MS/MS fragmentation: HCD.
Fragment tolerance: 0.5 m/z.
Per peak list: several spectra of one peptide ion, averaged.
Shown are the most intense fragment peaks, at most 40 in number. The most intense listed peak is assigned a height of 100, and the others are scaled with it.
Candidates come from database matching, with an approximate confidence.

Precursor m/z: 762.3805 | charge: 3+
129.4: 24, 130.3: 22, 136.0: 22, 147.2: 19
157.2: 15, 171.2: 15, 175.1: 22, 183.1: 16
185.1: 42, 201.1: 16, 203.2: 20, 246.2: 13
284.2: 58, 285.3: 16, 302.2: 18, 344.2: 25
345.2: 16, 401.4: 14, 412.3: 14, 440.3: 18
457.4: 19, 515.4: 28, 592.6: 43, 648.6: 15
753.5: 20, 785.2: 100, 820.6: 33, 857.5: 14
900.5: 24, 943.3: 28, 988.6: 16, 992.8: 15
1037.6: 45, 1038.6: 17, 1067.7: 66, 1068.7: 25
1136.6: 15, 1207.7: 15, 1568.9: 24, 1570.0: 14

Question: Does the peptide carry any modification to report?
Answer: No reportable modification.

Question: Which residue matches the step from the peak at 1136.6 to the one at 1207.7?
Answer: The gap comes to 71.1. The residue that fits is alanine (A), residue mass 71.0.

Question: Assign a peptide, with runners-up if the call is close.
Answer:
1) TTVVMNAPYTAVHFATYEAAK 99%

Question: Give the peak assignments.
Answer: 136.0 is Imm-Y | 147.2 is y1 | 185.1 is b2-H2O | 203.2 is b2 | 284.2 is b3-H2O | 302.2 is b3 | 401.4 is b4 | 753.5 is y7 | 785.2 is y14++ | 820.6 is y15++ | 900.5 is y8 | 943.3 is y17++ | 992.8 is y18++ | 1037.6 is y9 | 1038.6 is y9 13C | 1136.6 is y10 | 1207.7 is y11 | 1568.9 is y14 | 1570.0 is y14 13C

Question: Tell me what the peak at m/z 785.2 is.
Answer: The peak at m/z 785.2 comes from y14++, that is, the last 14 residues (PYTAVHFATYEAAK), charge 2+.